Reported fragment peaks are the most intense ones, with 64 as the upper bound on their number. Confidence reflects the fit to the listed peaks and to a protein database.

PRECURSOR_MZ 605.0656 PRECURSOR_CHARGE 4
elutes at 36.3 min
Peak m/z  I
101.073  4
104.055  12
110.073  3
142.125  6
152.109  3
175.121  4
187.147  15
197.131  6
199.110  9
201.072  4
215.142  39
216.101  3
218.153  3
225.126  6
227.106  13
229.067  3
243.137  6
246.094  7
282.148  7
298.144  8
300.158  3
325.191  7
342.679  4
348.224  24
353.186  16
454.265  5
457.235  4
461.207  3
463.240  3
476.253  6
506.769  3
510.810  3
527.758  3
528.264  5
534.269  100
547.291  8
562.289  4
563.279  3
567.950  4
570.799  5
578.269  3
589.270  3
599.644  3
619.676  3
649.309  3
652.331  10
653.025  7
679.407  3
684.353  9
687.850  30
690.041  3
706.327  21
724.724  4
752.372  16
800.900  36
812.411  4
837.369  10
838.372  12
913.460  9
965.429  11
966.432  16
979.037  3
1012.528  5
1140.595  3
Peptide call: MNSQTNQQQSHLLPDGRPIPR (confidence 0.90)
Mods: none
Explained intensity: 13%
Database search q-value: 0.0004
Precursor neutral mass: 2416.233 Da
Marked peaks: 175.121 (y1) | 348.224 (y6++) | 454.265 (y8++) | 510.810 (y9++) | 979.037 (y17++) | 653.025 (y17+++) | 724.724 (y19+++) | 246.094 (b2) | 229.067 (b2-NH3) | 101.073 (immonium Q) | 104.055 (immonium M) | 110.073 (immonium H)

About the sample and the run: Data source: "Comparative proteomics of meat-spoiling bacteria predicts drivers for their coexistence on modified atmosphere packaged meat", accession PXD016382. Sample conditions: material: bacterial cells; medium: meat simulation medium; time: exponential growth phase. The proteins were cleaved with trypsin. Measured on Q Exactive HF-X (HCD).